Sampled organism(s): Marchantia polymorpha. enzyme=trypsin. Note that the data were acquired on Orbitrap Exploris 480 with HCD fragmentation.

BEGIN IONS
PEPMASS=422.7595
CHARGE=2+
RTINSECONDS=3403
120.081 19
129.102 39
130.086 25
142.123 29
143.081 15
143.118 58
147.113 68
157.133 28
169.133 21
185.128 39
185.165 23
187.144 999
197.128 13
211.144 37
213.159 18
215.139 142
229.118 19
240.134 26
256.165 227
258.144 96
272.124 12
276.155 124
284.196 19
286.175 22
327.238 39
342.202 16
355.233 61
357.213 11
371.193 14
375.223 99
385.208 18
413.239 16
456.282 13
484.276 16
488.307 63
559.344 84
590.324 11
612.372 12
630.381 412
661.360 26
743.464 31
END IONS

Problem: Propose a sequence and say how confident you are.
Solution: TLAALVEK
P(correct): 99%
Also possible: nothing close

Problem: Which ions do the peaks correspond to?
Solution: y1 147.113, y2 276.155, y3 375.223, y4 488.307, y5 559.344, y6 630.381, y7 743.464, b2 215.139, b3 286.175, b4 357.213, y1-18 129.102, y1-17 130.086, y2-18 258.144, y6-18 612.372, b2-18 197.128, a2 187.144, int AA 143.081, int LA-28 157.133, int LA 185.128, int LV-28 185.165, int LV 213.159, int VE 229.118, int LAA 256.165, int ALV 284.196, int LVE 342.202, int AALV 355.233, int ALVE 413.239

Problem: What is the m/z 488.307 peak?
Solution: What appears at m/z 488.307 is y4, namely the last 4 residues (LVEK), charge 1+.

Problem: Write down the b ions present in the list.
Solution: b2, b3 and b4.

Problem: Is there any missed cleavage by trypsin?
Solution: There are none.

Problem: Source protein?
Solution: PCI domain-containing protein (AXG93_4170s1120, A0A176VMY3), residues 448 to 455.